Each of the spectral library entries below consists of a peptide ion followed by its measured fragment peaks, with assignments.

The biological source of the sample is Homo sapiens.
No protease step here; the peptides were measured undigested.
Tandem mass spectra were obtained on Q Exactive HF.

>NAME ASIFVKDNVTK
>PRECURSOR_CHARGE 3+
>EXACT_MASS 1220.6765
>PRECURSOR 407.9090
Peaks
> 86.096 : 100 (imm L/I)
> 93.163 : 3
> 102.176 : 3
> 110.071 : 5
> 113.070 : 3
> 119.662 : 4
> 120.080 : 65 (imm F)
> 129.101 : 53 (y1-18)
> 130.085 : 7 (y1-17)
> 136.075 : 4
> 139.204 : 3
> 142.598 : 3
> 147.111 : 15 (y1)
> 159.075 : 7 (b2)
> 166.249 : 3
> 173.127 : 46 (internal SI-28)
> 201.122 : 14 (internal SI)
> 213.504 : 3
> 219.148 : 25
> 233.165 : 17 (internal IF-28)
> 248.161 : 15 (y2)
> 254.800 : 3
> 257.997 : 4
> 260.310 : 3
> 261.161 : 27 (internal IF)
> 390.111 : 7
> 398.260 : 5
> 402.244 : 5 (y7^2)
> 457.254 : 5
> 461.285 : 8 (y4)
> 501.185 : 4
> 576.317 : 19 (y5)
> 679.339 : 6
> 699.382 : 5
> 704.408 : 77 (y6)
> 722.696 : 6
> 803.470 : 30 (y7)
> 846.105 : 6
> 874.383 : 5
> 879.447 : 5
> 950.533 : 7 (y8)
> 950.559 : 37
> 951.541 : 21
> 1089.755 : 6
END
Conf.: 0.99

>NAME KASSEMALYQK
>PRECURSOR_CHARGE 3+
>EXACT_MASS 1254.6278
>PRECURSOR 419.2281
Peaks
> 101.071 : 17 (imm Q)
> 102.054 : 8
> 104.052 : 38 (imm M)
> 110.071 : 43
> 115.086 : 6
> 116.070 : 5
> 120.080 : 23
> 129.065 : 6
> 129.101 : 100
> 130.085 : 4
> 130.187 : 4
> 132.101 : 15
> 132.897 : 4
> 136.074 : 46
> 147.111 : 9
> 149.022 : 6
> 181.096 : 4
> 181.120 : 44
> 229.155 : 4
> 240.134 : 7
> 241.154 : 7
> 249.161 : 5
> 257.161 : 9
> 258.147 : 20 (y2-17)
> 266.165 : 4
> 269.046 : 4
> 275.173 : 8 (y2)
> 279.152 : 5
> 285.791 : 4
> 290.399 : 5
> 292.131 : 16
> 317.249 : 7
> 317.506 : 4
> 338.682 : 4
> 360.256 : 20
> 381.732 : 5
> 391.056 : 5
> 438.247 : 32 (y3)
> 479.311 : 10
> 485.247 : 8 (y8^2)
> 503.260 : 44 (b5)
> 513.277 : 43
> 514.773 : 7
> 551.335 : 10 (y4)
> 622.371 : 19 (y5)
> 634.303 : 9 (b6)
> 658.278 : 6
> 1020.010 : 7
END
Conf.: 0.99

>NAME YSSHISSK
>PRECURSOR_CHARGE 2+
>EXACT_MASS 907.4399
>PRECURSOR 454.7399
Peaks
> 70.065 : 42
> 70.875 : 1
> 72.081 : 14
> 73.037 : 1
> 74.060 : 8
> 77.274 : 2
> 83.162 : 1
> 83.677 : 1
> 84.044 : 5
> 84.081 : 98 (imm K-17)
> 84.615 : 1
> 85.065 : 2
> 86.096 : 11 (imm L/I)
> 94.091 : 2
> 96.949 : 2
> 97.509 : 1
> 101.071 : 2
> 101.107 : 2 (imm K)
> 101.802 : 2
> 105.045 : 1
> 110.071 : 23 (imm H)
> 115.086 : 3
> 119.048 : 3
> 119.659 : 2
> 127.086 : 3
> 129.101 : 94 (y1-18)
> 130.085 : 12 (y1-17)
> 130.098 : 2
> 136.074 : 100 (imm Y)
> 141.101 : 2
> 147.111 : 9 (y1)
> 165.053 : 2
> 171.111 : 2
> 175.106 : 3
> 175.117 : 2
> 178.085 : 4
> 182.080 : 2
> 185.090 : 2
> 200.137 : 3
> 209.616 : 2
> 215.139 : 14
> 223.107 : 19 (a2)
> 225.098 : 14
> 226.154 : 11
> 233.091 : 2 (b2-18)
> 234.145 : 4 (y2)
> 240.134 : 3
> 251.103 : 2 (b2)
> 251.151 : 3
> 254.476 : 2
> 262.837 : 2
> 286.069 : 2
> 286.165 : 3 (y5^2)
> 297.197 : 3
> 312.134 : 10 (internal SSH)
> 313.502 : 2
> 320.679 : 2 (y6-18^2)
> 321.181 : 16 (y3)
> 329.685 : 7 (y6^2)
> 338.188 : 9 (internal SHI)
> 340.531 : 2
> 368.241 : 2
> 373.203 : 4 (y7^2)
> 387.634 : 2
> 391.890 : 2
> 401.163 : 2
> 407.212 : 2
> 408.110 : 3
> 409.741 : 2
> 412.033 : 2
> 425.225 : 10 (internal SSHI)
> 434.274 : 9 (y4)
> 437.228 : 2
> 440.266 : 2
> 447.211 : 3
> 476.540 : 2
> 480.463 : 3
> 518.337 : 3
> 571.337 : 11 (y5)
> 658.368 : 15 (y6)
> 691.218 : 29
> 727.451 : 3
> 728.395 : 3 (y7-17)
> 745.397 : 25 (y7)
> 810.579 : 3
END
Conf.: 0.99

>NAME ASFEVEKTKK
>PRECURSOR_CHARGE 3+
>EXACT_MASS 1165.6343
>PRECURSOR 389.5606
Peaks
> 83.060 : 12
> 84.044 : 5 (imm E-18)
> 84.081 : 47 (imm K-17)
> 86.096 : 8
> 87.055 : 2
> 101.107 : 3 (imm K)
> 102.054 : 11 (imm E)
> 110.071 : 4
> 112.086 : 3
> 113.070 : 13
> 116.070 : 2
> 120.080 : 80 (imm F)
> 129.101 : 80
> 130.085 : 17 (y1-17)
> 136.074 : 7
> 147.111 : 19 (y1)
> 159.075 : 17 (b2)
> 162.090 : 3
> 171.112 : 5
> 183.111 : 5
> 186.090 : 5
> 186.122 : 3
> 189.100 : 3
> 201.122 : 7
> 202.640 : 5
> 207.111 : 100
> 211.106 : 1
> 212.138 : 4
> 217.096 : 5
> 218.997 : 5
> 226.154 : 2
> 229.118 : 6
> 229.155 : 8
> 235.108 : 29 (internal SF)
> 237.008 : 20
> 239.007 : 3
> 240.134 : 13
> 245.093 : 1
> 246.009 : 4
> 249.124 : 35 (internal FE-28)
> 257.198 : 3 (y2-18)
> 258.147 : 6 (internal EK)
> 261.153 : 35
> 274.042 : 7
> 275.210 : 8 (y2)
> 277.121 : 32 (internal FE)
> 285.206 : 2
> 292.168 : 3
> 308.199 : 1 (y5-18^2)
> 314.222 : 2
> 317.100 : 18
> 357.220 : 5 (internal VEK)
> 357.736 : 1 (y6-18^2)
> 358.168 : 3 (internal EVE)
> 358.252 : 8 (y3-18)
> 359.199 : 3 (internal EKT)
> 364.157 : 10 (internal SFE)
> 374.143 : 1
> 376.194 : 2 (internal FEV)
> 376.264 : 18 (y3)
> 378.749 : 1
> 404.287 : 1
> 440.263 : 3
> 458.272 : 6 (internal VEKT)
> 459.291 : 15
> 463.232 : 2 (internal SFEV)
> 469.293 : 1
> 477.299 : 1
> 486.270 : 2 (internal EVEK)
> 486.355 : 4 (y4-18)
> 486.794 : 2
> 487.303 : 7 (internal EKTK)
> 493.002 : 7
> 504.366 : 16 (y4)
> 567.353 : 9
> 569.310 : 6
> 586.373 : 7
> 587.320 : 5
> 595.354 : 3
> 604.382 : 4
> 615.397 : 10 (y5-18)
> 633.408 : 29 (y5)
> 697.400 : 3
> 714.464 : 5 (y6-18)
> 715.408 : 7 (y6-17)
> 723.439 : 1
> 732.475 : 71 (y6)
> 733.418 : 1
> 734.381 : 3
> 821.417 : 2
> 825.495 : 8
> 843.501 : 47 (y7-18)
> 861.511 : 76 (y7)
> 880.486 : 3
> 967.515 : 2
> 1008.602 : 31 (y8)
> 1031.520 : 1
> 1077.623 : 3 (y9-18)
> 1095.639 : 31 (y9)
> 1327.840 : 3
END
Conf.: 0.99

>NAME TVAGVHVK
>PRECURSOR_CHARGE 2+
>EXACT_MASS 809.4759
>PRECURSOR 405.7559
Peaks
> 58.066 : 1
> 60.045 : 4
> 70.065 : 26
> 72.081 : 19 (imm V)
> 74.060 : 9 (a1)
> 84.044 : 4
> 84.081 : 38 (imm K-17)
> 86.096 : 20
> 87.044 : 2
> 101.070 : 10
> 102.054 : 2
> 105.165 : 1
> 107.547 : 1
> 110.071 : 22 (imm H)
> 112.086 : 1
> 115.086 : 1
> 120.080 : 9
> 123.079 : 1
> 128.106 : 2
> 129.096 : 1
> 129.101 : 34 (y1-18)
> 130.085 : 2 (y1-17)
> 131.928 : 1
> 136.075 : 9
> 143.117 : 1
> 147.111 : 5 (y1)
> 151.258 : 1
> 155.091 : 1
> 155.116 : 1
> 173.127 : 100 (a2)
> 187.106 : 2
> 197.127 : 1
> 201.122 : 16 (b2)
> 209.138 : 2 (internal VH-28)
> 237.134 : 6 (internal VH)
> 246.181 : 2 (y2)
> 280.215 : 1
> 287.508 : 1
> 292.495 : 1
> 294.158 : 3 (internal GVH)
> 337.203 : 5
> 365.202 : 23 (internal AGVH)
> 383.249 : 8 (y3)
> 393.234 : 2 (internal GVHV)
> 436.279 : 8
> 436.668 : 1
> 452.631 : 2
> 463.447 : 2
> 464.276 : 19
> 510.359 : 2
> 539.346 : 4 (y5)
> 610.381 : 36 (y6)
END
Conf.: 0.99